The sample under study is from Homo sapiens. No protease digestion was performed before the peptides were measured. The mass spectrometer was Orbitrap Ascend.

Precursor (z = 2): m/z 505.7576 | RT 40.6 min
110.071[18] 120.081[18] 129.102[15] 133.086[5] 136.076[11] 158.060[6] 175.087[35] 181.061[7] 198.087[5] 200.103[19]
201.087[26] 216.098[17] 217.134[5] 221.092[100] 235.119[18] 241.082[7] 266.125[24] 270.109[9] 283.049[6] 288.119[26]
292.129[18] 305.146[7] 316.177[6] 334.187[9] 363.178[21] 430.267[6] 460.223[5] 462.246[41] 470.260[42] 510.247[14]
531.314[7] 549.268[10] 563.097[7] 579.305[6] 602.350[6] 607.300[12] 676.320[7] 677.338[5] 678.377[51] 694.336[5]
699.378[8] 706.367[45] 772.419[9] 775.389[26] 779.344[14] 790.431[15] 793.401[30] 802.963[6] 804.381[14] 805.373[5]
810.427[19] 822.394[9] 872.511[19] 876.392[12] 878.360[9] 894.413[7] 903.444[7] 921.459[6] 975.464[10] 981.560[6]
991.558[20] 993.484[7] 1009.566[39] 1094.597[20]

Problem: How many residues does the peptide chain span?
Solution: The peptide has 9 residues.

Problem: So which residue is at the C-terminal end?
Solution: Alanine (A).

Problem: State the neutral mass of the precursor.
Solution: In daltons, 1009.501, from (m/z − 1.00728) × 2.

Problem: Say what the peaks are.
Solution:
a6	678.377
b6	706.367
b4	462.246
b7	793.401
y3-NH3	288.119
y2-NH3	201.087
b7-H2O	775.389
internal PHQ	363.178
y2-H2O	200.103
Imm-H	110.071
Imm-F	120.081
internal HQPF	510.247
internal PHQPF	607.300
y5	549.268
b3	334.187
y8-NH3	894.413
y3	305.146
b8-H2O	903.444
b3-H2O	316.177
b8	921.459
internal QPFS	460.223
internal PHQPFS	694.336

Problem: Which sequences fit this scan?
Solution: VPHQPFSQA
Posterior probability: 0.99

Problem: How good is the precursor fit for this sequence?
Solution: The deviation from the calculated m/z of 505.7563 is +2.5 ppm.

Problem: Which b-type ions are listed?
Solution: b3, b4, b6, b7 and b8.

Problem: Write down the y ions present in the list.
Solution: y3 and y5.